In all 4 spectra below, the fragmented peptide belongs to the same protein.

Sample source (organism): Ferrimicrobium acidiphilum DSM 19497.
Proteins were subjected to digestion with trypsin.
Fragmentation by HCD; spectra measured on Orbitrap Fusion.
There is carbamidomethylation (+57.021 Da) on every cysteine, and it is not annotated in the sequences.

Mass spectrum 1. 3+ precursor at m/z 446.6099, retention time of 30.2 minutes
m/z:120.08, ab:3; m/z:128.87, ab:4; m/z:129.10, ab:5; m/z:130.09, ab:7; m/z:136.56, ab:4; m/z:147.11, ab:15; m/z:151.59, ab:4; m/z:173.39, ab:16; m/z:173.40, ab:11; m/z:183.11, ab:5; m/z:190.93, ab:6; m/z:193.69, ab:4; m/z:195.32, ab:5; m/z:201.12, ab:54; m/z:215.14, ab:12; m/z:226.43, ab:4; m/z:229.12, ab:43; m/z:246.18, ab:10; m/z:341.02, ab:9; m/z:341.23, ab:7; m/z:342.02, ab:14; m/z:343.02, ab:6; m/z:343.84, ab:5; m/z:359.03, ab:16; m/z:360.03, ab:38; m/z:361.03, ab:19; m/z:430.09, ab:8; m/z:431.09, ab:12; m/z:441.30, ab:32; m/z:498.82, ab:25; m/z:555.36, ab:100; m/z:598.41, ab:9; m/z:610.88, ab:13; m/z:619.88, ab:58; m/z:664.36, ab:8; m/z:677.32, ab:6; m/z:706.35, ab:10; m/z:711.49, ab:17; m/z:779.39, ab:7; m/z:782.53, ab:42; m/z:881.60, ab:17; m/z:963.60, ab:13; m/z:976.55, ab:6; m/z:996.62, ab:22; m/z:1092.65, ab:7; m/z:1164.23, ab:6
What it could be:
  VELDVALRPVVK	very high
Peak labels: y_1-H2O = 129.10, y_1-NH3 = 130.09, y_1 = 147.11, a_2 = 201.12, b_2 = 229.12, y_2 = 246.18, internal ALR = 341.23, y_8^2 = 441.30, y_9^2 = 498.82, y_10^2 = 555.36, y_5 = 598.41, y_11-H2O^2 = 610.88, y_11^2 = 619.88, y_6 = 711.49, y_7 = 782.53, y_8 = 881.60, b_9-NH3 = 976.55, y_9 = 996.62, b_10 = 1092.65

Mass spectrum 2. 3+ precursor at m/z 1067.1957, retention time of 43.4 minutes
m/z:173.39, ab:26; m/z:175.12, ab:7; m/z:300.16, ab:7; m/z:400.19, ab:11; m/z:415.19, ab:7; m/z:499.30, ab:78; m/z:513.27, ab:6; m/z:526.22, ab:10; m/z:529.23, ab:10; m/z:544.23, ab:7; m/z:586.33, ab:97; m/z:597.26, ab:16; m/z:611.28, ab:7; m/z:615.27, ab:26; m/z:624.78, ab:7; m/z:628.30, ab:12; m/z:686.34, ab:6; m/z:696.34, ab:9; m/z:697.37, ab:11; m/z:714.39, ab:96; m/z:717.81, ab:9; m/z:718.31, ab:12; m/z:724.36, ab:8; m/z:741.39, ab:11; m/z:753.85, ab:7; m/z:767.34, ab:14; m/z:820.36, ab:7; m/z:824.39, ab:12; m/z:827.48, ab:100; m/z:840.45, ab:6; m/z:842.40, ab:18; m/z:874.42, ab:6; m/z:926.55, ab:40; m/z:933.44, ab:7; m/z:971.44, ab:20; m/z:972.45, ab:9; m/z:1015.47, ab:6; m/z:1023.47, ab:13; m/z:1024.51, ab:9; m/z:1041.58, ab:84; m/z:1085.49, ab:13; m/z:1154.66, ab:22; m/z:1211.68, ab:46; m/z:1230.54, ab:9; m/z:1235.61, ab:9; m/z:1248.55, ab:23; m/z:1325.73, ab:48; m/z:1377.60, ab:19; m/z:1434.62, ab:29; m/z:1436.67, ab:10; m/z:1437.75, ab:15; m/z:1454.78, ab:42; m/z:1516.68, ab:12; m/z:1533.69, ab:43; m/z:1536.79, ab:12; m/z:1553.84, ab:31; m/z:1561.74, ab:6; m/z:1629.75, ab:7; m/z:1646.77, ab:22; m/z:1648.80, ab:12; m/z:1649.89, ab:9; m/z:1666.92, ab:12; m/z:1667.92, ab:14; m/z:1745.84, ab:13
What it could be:
  EAVEDAVQENYEGVIVENGLDVIQSPNLR	very high
Peak labels: y_1 = 175.12, b_3 = 300.16, internal VENG = 400.19, internal AVED = 415.19, y_4 = 499.30, b_5-H2O = 526.22, b_5 = 544.23, y_5 = 586.33, b_6-H2O = 597.26, b_6 = 615.27, y_6-NH3 = 697.37, y_6 = 714.39, b_8-H2O = 824.39, y_7 = 827.48, b_8 = 842.40, y_8 = 926.55, b_9 = 971.44, y_9 = 1041.58, b_10 = 1085.49, y_10 = 1154.66, y_11 = 1211.68, b_11-H2O = 1230.54, b_11 = 1248.55, y_12 = 1325.73, b_12 = 1377.60, b_13 = 1434.62, y_13-NH3 = 1437.75, y_13 = 1454.78, b_14-NH3 = 1516.68, b_14 = 1533.69, y_14-NH3 = 1536.79, y_14 = 1553.84, b_15-NH3 = 1629.75, b_15 = 1646.77, y_15-NH3 = 1649.89, y_15 = 1666.92, y_15 isotope = 1667.92, b_16 = 1745.84

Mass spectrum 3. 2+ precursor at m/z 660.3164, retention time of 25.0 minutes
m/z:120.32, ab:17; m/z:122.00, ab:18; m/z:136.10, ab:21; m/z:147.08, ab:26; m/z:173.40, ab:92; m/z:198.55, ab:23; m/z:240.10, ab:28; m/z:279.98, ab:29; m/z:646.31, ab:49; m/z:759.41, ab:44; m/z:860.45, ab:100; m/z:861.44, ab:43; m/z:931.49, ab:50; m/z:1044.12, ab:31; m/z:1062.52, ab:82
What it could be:
  EQMATLNEVER	very high
Peak labels: b_2-H2O = 240.10, y_5 = 646.31, y_6 = 759.41, y_7 = 860.45, y_8 = 931.49, y_9 = 1062.52

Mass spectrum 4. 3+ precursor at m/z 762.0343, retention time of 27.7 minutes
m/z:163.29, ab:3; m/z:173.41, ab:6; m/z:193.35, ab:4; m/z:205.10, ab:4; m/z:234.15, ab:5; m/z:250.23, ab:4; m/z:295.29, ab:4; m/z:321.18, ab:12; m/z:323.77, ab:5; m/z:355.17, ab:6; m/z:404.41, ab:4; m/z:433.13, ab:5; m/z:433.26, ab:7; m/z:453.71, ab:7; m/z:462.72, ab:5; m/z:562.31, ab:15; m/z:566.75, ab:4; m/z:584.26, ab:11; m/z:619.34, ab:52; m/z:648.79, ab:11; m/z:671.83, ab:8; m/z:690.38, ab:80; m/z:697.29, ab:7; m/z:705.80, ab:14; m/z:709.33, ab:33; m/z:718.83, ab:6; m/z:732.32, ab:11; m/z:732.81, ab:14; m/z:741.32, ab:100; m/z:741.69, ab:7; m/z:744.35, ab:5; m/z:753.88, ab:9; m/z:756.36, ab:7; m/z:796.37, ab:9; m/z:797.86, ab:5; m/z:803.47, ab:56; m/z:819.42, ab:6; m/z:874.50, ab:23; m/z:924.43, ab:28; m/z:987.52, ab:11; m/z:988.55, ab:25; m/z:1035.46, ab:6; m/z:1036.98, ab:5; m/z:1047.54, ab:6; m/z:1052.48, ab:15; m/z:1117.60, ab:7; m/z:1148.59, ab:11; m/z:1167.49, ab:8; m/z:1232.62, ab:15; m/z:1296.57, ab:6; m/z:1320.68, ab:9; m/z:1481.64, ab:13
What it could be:
  RYLEM[+15.9949]SQQDENALAGQLSSK	very high
Peak labels: y_2 = 234.15, y_3 = 321.18, b_5^2 = 355.17, b_3 = 433.26, b_7-H2O^2 = 453.71, b_7^2 = 462.72, b_4 = 562.31, b_9^2 = 584.26, y_6 = 619.34, b_10^2 = 648.79, y_13-H2O^2 = 671.83, y_7 = 690.38, b_11-NH3^2 = 697.29, b_11^2 = 705.80, b_5 = 709.33, b_12-H2O^2 = 732.32, b_12-NH3^2 = 732.81, b_12^2 = 741.32, precursor-NH3^3 = 756.36, b_6 = 796.37, b_13^2 = 797.86, y_8 = 803.47, y_9 = 874.50, b_7 = 924.43, y_10 = 988.55, b_8-NH3 = 1035.46, b_8 = 1052.48, y_11 = 1117.60, y_12 = 1232.62, b_10 = 1296.57, b_12 = 1481.64

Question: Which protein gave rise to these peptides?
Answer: Trigger factor (tig, A0A0D8FY46).

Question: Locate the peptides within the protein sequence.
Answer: EAVEDAVQENYEGVIVENGLDVIQSPNLR (67-95), VELDVALRPVVK (107-118), EQMATLNEVER (148-158), RYLEMSQQDENALAGQLSSK (332-351).

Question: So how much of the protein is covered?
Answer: Covered residues: 72/460 (16%).